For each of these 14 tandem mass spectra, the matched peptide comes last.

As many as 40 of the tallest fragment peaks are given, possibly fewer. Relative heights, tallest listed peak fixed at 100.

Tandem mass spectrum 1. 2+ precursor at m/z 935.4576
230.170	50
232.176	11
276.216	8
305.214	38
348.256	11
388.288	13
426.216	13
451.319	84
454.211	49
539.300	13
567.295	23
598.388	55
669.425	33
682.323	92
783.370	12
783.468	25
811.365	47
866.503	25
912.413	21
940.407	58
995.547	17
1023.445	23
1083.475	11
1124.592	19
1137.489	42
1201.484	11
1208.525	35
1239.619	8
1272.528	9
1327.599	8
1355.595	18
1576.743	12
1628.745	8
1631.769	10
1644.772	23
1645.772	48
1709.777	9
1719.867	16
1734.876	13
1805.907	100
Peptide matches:
- [+304.2071]-C[+45.9877]LDEEM[+15.9949]NAFK[+304.2071] | high, 90%
Interpreted peaks:
tag ion 305.214
a1 426.216
y1 451.319
b1 454.211
a2 539.300
b2 567.295
y2 598.388
y3 669.425
b3 682.323
a4 783.370
y4 783.468
b4 811.365
y5-CH4SO 866.503
a5 912.413
b5 940.407
y6-CH4SO 995.547
b6-CH4SO 1023.445
y7-CH4SO 1124.592
b7-CH4SO 1137.489
b7 1201.484
b8-CH4SO 1208.525
y8-CH4SO 1239.619
b8 1272.528
b9-CH4SO 1355.595

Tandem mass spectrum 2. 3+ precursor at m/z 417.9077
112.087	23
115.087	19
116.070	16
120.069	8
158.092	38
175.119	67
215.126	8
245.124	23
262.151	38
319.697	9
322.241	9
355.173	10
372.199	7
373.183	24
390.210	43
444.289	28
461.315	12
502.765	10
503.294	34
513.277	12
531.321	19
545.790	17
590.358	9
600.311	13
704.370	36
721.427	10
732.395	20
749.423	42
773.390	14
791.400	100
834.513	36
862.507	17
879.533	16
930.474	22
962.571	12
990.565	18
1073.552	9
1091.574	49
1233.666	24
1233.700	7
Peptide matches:
- (tmtpro)-RSSNLQSR | very high, 99%
Bonds covered: 6 of 7 | Stretches of unproven order: S3-N4
Interpreted peaks:
imm. R-NH3 112.087
y1-NH3 158.092
y1 175.119
y2-NH3 245.124
y2 262.151
y3-H2O 372.199
y3-NH3 373.183
y3 390.210
b1 461.315
y4 503.294
b2-NH3 531.321
y5-NH3 600.311
y6 704.370
a4 721.427
b4-NH3 732.395
b4 749.423
y7-H2O 773.390
y7 791.400
a5 834.513
b5 862.507
a6 962.571
b6 990.565

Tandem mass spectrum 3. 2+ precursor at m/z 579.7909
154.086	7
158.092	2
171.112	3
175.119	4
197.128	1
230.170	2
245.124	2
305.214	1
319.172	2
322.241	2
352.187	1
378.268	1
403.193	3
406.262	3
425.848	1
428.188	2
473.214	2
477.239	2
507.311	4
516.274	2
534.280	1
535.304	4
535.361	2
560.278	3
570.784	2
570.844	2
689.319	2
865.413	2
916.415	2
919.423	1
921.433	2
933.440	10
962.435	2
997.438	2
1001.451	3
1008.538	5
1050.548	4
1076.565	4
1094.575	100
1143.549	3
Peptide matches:
- (tmtpro)-TEM(ox)GTGSR | high, 90%
Bonds covered: 5 of 7 | Stretches of unproven order: G4-T5, G6-S7
Interpreted peaks:
y1-NH3 158.092
y1 175.119
y2-NH3 245.124
tag ion 305.214
y3 319.172
a1 378.268
y4-NH3 403.193
b1 406.262
y5 477.239
a2 507.311
b2 535.304
y6-CH4SO 560.278
parent-H2O^2+ 570.784
y7-CH4SO 689.319

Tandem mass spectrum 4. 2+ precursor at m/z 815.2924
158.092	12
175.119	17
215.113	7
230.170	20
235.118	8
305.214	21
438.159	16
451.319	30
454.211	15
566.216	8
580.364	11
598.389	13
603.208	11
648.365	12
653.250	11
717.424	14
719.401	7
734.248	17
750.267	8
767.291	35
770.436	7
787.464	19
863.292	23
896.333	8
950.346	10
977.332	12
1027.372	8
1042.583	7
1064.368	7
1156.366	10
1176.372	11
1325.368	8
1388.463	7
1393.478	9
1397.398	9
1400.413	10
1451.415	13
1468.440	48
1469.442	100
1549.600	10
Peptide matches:
- [+304.2071]-C[+45.9877]C[+45.9877]MENSQGC[+45.9877]GR | high, 90%
Interpreted peaks:
y1-NH3 158.092
y1 175.119
y2-NH3 215.113
tag ion 305.214
y4 438.159
b1 454.211
y5 566.216
b2 603.208
y6 653.250
b3 734.248
y7-NH3 750.267
y7 767.291
b4 863.292
y8 896.333
b5 977.332
y9 1027.372
b6 1064.368
y10 1176.372

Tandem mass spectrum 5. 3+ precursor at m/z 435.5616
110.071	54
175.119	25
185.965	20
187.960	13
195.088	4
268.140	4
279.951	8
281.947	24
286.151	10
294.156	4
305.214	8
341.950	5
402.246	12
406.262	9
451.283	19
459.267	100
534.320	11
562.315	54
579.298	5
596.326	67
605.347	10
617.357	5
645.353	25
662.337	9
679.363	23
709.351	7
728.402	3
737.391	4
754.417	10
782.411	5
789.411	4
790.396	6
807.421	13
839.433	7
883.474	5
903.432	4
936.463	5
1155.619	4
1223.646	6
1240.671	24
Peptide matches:
- (tmtpro)-EQM(ox)HGVQR | very high, 99%
Bonds covered: 5 of 7 | Stretches of unproven order: E1-Q2, V6-Q7
Interpreted peaks:
imm. H 110.071
y1 175.119
int(HG) 195.088
y2-NH3 286.151
int(HGV) 294.156
tag ion 305.214
y3 402.246
a1 406.262
y4 459.267
a2 534.320
b2 562.315
y5-NH3 579.298
y5 596.326
b3-CH4SO 645.353
y6-CH4SO 679.363
b3 709.351
b4-CH4SO 782.411
y7-CH4SO 807.421
b5-CH4SO 839.433
b5 903.432

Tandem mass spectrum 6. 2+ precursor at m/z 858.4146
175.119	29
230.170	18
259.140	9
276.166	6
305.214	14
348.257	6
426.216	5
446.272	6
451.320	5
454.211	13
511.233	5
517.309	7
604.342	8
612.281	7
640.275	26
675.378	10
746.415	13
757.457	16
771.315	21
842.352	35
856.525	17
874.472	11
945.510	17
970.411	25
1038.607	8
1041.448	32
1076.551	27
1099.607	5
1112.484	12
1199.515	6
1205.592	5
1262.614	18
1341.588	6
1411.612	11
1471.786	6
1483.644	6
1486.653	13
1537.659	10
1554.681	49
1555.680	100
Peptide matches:
- [+304.2071]-C[+45.9877]GEMAQAASAAVTR | high, 90%
Interpreted peaks:
y1 175.119
y2-NH3 259.140
y2 276.166
tag ion 305.214
a1 426.216
y4 446.272
b1 454.211
b2 511.233
y5 517.309
y6 604.342
a3 612.281
b3 640.275
y7 675.378
y8 746.415
b4 771.315
b5 842.352
y9 874.472
y10 945.510
b6 970.411
b7 1041.448
y11 1076.551
b8 1112.484
b9 1199.515
y12 1205.592
y13 1262.614
b11 1341.588

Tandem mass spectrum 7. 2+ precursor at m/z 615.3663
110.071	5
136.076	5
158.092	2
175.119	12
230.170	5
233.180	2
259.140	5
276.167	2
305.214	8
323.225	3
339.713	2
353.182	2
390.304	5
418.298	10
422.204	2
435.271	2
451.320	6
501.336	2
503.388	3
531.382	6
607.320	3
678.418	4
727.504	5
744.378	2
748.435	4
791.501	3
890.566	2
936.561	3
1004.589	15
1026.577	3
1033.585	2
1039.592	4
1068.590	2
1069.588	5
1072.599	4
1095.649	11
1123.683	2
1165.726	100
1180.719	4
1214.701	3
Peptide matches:
- (tmtpro)-LLM(ox)LYTR | very high, 99%
Bonds covered: 6 of 6 | Stretches of unproven order: none
Interpreted peaks:
imm. Y 136.076
y1-NH3 158.092
y1 175.119
y2-NH3 259.140
y2 276.167
tag ion 305.214
a1 390.304
b1 418.298
y3-NH3 422.204
a2 503.388
b2 531.382
b3 678.418
b4-CH4SO 727.504
y6-CH4SO 748.435
b4 791.501
b5-CH4SO 890.566
b5-H2O 936.561

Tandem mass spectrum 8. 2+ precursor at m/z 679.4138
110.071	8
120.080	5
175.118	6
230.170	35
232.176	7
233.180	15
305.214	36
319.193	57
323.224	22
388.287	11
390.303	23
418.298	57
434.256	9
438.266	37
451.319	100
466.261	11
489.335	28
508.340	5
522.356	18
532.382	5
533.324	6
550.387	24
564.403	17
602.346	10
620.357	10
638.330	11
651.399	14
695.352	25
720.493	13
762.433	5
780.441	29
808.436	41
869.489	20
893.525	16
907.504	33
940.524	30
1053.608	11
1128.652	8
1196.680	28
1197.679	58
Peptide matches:
- [+304.2071]-LAC[+45.9877]GLVK[+304.2071] | high, 90%
Interpreted peaks:
tag ion 305.214
a1 390.303
b1 418.298
y1 451.319
b2 489.335
y2 550.387
b3 638.330
b4 695.352
y4 720.493
a5 780.441
b5 808.436
y5 869.489
b6 907.504
y6 940.524

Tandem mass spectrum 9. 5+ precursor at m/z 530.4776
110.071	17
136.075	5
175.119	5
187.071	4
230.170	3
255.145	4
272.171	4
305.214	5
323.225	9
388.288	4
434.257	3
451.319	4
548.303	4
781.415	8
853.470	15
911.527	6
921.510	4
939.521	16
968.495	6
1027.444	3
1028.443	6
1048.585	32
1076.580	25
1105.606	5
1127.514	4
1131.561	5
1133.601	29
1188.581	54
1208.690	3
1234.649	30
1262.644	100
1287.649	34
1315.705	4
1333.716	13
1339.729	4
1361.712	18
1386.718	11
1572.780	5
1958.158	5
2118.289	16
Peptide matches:
- [+304.2071]-RVEYSHGEVVGYDC[+45.9877]K[+304.2071]PR | high, 90%
Interpreted peaks:
imm. H 110.071
imm. Y 136.075
y1 175.119
int(GE) 187.071
y2-NH3 255.145
y2 272.171
tag ion 305.214
y4 853.470
a5 911.527
b5-H2O 921.510
b5 939.521
y5 968.495
a6 1048.585
b6 1076.580
a7 1105.606
y6 1131.561
b7 1133.601
y7 1188.581
a8 1234.649
b8 1262.644
y8 1287.649
a9 1333.716
b9 1361.712
y9 1386.718
y11 1572.780

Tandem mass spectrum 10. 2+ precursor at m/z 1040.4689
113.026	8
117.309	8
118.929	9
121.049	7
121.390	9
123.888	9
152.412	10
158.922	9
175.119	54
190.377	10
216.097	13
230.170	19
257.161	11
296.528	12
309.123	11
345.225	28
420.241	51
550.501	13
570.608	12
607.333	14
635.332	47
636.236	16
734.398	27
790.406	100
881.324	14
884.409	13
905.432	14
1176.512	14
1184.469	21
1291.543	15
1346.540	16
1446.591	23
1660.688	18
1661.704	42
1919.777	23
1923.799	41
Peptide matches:
- [+304.2071]-DSQVYC[+45.9877]EDTGGTEAVR | high, 90%
Interpreted peaks:
y1 175.119
int(SQ) 216.097
y2-NH3 257.161
y3 345.225
b1 420.241
a3 607.333
b3 635.332
b4 734.398
y8 790.406
y9 905.432
y12 1346.540
y15 1660.688

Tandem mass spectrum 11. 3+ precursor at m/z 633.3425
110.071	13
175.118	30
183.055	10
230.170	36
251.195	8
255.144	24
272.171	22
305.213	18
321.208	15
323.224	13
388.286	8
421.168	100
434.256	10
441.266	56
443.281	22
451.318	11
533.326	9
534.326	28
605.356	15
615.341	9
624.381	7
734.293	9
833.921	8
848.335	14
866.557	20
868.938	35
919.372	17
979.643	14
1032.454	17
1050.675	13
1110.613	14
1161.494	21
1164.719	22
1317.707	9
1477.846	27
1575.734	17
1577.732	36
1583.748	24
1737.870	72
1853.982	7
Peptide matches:
- [+304.2071]-K[+304.2071]ELANTPDC[+45.9877]PR | high, 90%
Interpreted peaks:
y1 175.118
y2-NH3 255.144
y2 272.171
tag ion 305.213
y3 421.168
b6-H2O^2+ 624.381
y6 734.293
y7 848.335
b2 866.557
y8 919.372
b3 979.643
y9 1032.454
b4 1050.675
y10 1161.494
b5 1164.719
b8 1477.846

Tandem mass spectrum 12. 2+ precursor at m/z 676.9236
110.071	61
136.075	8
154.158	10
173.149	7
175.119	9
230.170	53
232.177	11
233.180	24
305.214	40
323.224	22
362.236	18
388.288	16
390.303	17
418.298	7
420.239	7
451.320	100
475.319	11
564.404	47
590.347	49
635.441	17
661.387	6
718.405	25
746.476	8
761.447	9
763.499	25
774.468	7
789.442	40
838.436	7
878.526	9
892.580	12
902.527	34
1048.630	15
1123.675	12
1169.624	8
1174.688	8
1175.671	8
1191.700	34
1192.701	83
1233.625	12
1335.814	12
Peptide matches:
- (tmtpro)-GLDQALK(tmtpro) | very high, 99%
Bonds covered: 6 of 6 | Stretches of unproven order: none
Interpreted peaks:
tag ion 305.214
b1 362.236
y1 451.320
b2 475.319
y2 564.404
b3 590.347
y3 635.441
b4 718.405
y4-NH3 746.476
a5 761.447
y4 763.499
b5 789.442
y5 878.526
b6 902.527

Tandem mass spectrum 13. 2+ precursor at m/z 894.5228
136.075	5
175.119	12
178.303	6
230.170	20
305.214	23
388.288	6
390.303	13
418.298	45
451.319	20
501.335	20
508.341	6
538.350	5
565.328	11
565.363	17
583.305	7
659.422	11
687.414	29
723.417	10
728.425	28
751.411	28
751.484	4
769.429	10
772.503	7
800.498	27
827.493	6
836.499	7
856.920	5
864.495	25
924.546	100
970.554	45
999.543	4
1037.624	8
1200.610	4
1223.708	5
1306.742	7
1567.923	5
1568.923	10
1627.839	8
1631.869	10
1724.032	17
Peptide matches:
- (tmtpro)-LM(ox)WIPVYGGK(tmtpro) | very high, 99%
Bonds covered: 9 of 9 | Stretches of unproven order: none
Interpreted peaks:
imm. Y 136.075
tag ion 305.214
a1 390.303
b1 418.298
y1 451.319
b2-CH4SO 501.335
y2 508.341
b2 565.328
y3 565.363
b3-CH4SO 687.414
a3 723.417
y4 728.425
b3 751.411
b4-CH4SO 800.498
y5 827.493
a4 836.499
b4 864.495
y6 924.546
y7 1037.624
y8 1223.708
y9-CH4SO 1306.742

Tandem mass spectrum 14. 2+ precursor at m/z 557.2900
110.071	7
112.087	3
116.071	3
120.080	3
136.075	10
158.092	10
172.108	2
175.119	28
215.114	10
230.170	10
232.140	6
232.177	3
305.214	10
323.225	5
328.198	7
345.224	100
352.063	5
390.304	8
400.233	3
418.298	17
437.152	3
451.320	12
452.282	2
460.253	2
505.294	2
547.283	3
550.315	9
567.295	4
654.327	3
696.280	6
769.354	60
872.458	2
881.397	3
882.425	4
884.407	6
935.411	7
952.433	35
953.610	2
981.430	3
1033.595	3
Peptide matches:
- [+304.2071]-IC[+45.9877]SDIGR | high, 90%
Interpreted peaks:
imm. R-NH3 112.087
y1-NH3 158.092
y1 175.119
y2-NH3 215.114
y2 232.140
tag ion 305.214
y3-NH3 328.198
y3 345.224
int(C[+45.9877]SD) 352.063
a1 390.304
b1 418.298
y4 460.253
y5 547.283
b2 567.295
b3 654.327
y6 696.280
b4 769.354

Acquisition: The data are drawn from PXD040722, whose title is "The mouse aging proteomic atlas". Species sampled: Mus musculus. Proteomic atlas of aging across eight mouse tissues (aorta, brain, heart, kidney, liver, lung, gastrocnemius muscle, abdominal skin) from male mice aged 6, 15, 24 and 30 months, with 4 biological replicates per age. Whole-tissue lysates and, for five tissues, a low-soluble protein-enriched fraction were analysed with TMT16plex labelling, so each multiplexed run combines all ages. Protein digestion was performed with trypsin. MS/MS acquired on Orbitrap Fusion Lumos.